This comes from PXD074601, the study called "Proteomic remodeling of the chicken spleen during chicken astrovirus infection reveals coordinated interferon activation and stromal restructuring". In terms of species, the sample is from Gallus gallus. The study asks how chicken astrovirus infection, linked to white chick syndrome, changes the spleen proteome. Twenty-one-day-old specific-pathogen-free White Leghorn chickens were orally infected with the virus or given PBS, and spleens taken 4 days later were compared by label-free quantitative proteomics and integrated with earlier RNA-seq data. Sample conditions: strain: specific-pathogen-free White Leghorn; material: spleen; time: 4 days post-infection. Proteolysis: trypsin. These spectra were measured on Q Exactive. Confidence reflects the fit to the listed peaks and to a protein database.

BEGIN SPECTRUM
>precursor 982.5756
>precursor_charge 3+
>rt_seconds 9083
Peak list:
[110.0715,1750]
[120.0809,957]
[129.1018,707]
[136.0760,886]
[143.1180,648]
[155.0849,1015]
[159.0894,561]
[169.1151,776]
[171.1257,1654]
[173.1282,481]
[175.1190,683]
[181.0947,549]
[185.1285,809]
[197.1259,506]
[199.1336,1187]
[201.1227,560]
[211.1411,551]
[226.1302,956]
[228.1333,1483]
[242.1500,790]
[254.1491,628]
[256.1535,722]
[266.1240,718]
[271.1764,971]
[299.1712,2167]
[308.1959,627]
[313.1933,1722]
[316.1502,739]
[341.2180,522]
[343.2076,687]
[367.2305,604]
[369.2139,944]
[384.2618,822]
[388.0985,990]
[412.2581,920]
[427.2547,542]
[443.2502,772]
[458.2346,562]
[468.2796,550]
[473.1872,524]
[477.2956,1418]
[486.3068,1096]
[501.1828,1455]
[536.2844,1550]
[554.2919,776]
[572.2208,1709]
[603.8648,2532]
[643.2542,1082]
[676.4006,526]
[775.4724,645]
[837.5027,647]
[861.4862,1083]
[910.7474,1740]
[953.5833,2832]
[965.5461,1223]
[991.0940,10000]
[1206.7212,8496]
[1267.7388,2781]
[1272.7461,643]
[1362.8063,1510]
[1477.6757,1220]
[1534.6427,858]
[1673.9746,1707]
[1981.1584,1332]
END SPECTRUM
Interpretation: AVGALPAGAGSLPPLPTLGVPGVPELKPLTR (prob. 0.90)
Modifications: none
Formula: C136H229N35O37
Mass error: -2.2 ppm
From protein: Tudor-interacting repair regulator protein (NUDT16L1, Q9IAY5)
Taxon: Gallus gallus
Ion assignments: [(991.0940, "y19++"), (1206.7212, "y11"), (953.5833, "y8"), (1267.7388, "y26++"), (603.8648, "y11++"), (299.1712, "b4"), (1673.9746, "y16"), (1362.8063, "y13"), (228.1333, "b3"), (477.2956, "y8++"), (1981.1584, "y19"), (965.5461, "b12"), (486.3068, "y4"), (271.1764, "a4"), (369.2139, "int(PTLG)"), (412.2581, "b5"), (384.2618, "a5"), (185.1285, "int(AL)"), (242.1500, "int(GAL)"), (175.1190, "y1"), (143.1180, "a2"), (837.5027, "y16++"), (1272.7461, "b15"), (254.1491, "int(GVP)"), (308.1959, "int(LPP)"), (201.1227, "int(SL)"), (468.2796, "y8-H2O++"), (341.2180, "int(VGAL)"), (173.1282, "int(SL-CO)")]